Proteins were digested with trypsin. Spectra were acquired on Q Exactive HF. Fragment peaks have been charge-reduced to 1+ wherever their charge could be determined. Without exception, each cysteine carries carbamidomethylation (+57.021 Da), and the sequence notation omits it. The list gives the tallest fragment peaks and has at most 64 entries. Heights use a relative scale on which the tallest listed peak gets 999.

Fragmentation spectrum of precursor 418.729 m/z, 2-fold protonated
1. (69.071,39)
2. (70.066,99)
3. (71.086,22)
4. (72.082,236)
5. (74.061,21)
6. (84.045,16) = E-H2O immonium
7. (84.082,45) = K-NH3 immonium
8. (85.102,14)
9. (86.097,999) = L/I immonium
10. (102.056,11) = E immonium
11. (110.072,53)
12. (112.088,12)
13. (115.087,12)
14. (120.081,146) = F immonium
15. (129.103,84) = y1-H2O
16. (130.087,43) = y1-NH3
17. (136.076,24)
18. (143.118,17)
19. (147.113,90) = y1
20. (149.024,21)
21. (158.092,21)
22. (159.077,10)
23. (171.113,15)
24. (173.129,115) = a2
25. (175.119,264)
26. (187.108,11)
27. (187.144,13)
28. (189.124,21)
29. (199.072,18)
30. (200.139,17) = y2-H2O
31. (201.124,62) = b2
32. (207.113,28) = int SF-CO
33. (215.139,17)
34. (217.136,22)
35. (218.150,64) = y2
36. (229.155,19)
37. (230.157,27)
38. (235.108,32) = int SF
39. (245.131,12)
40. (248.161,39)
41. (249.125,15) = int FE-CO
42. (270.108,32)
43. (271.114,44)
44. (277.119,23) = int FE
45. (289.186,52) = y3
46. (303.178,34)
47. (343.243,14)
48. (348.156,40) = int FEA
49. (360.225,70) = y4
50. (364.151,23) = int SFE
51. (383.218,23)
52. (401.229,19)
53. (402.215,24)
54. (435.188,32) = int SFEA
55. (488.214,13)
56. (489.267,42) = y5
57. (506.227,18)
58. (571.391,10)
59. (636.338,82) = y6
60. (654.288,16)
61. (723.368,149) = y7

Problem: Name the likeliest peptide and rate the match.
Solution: ISFEAAAK 99%

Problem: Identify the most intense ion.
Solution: m/z: 86.097 | Ion: L/I immonium | Description: the immonium ion of leucine or isoleucine

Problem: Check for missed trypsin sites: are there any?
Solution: None were missed.

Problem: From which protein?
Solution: Aspartate carbamoyltransferase (pyrB, A0ABY3ZA94), residues 58 to 65.

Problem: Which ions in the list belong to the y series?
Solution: y1, y2, y3, y4, y5, y6 and y7.